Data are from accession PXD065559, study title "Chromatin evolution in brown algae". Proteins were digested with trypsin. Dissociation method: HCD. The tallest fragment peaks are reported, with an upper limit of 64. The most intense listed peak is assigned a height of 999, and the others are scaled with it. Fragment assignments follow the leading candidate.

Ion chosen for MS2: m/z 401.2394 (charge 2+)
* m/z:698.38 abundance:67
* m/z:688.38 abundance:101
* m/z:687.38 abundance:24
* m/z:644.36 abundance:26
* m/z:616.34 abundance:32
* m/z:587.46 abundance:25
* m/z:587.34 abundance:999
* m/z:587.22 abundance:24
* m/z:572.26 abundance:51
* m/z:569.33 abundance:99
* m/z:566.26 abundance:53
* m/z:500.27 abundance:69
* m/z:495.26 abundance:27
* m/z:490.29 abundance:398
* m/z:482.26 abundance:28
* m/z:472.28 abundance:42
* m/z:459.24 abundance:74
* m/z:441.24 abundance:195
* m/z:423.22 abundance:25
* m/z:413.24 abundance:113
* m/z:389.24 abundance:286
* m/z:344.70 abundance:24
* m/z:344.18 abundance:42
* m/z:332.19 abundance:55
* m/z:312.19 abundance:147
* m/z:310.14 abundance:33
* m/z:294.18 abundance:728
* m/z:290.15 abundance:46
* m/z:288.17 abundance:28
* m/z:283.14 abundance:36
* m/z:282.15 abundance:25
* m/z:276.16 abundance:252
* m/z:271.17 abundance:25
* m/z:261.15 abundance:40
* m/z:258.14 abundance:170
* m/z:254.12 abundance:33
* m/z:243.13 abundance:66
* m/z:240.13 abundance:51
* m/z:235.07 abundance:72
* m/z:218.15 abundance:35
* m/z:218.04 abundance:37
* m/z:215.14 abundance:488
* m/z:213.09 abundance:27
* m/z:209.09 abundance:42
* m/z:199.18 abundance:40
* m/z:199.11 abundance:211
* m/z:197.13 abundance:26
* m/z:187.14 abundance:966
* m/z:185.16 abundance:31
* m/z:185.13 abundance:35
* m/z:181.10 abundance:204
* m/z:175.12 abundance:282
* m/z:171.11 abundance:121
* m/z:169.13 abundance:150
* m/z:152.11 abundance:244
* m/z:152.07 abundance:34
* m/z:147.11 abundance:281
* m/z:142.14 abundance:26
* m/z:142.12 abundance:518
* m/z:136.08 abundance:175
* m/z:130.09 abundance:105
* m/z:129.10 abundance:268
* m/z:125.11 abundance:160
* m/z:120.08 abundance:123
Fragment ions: y1 (147.11); y2 (276.16); y3 (389.24); y4 (490.29); y5 (587.34); y5(2+) (294.18); y6 (688.38); y6(2+) (344.70); b2 (215.14); b3 (312.19); b4 (413.24); y1-H2O (129.10); y1-NH3 (130.09); y2-H2O (258.14); y4-H2O (472.28); y5-H2O (569.33); b2-H2O (197.13); a2 (187.14); int. TP-CO (171.11); int. TP-H2O (181.10); int. TP (199.11); int. LE (243.13); int. TLE (344.18); int. PTLE (441.24)
What it could be:
* LTPTLEK [secure]
Modified residues: none
Formula: C36H64N8O12
Calculated mass: 800.4644 Da
Error: -0.2 ppm
Matched intensity: 68%
Backbone bonds with an ion: 6 of 6
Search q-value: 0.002
From protein: ATP synthase CF1 subunit delta (atpD, A0A6B7II28)
Residues: 53-59
Neutral mass: 800.464 Da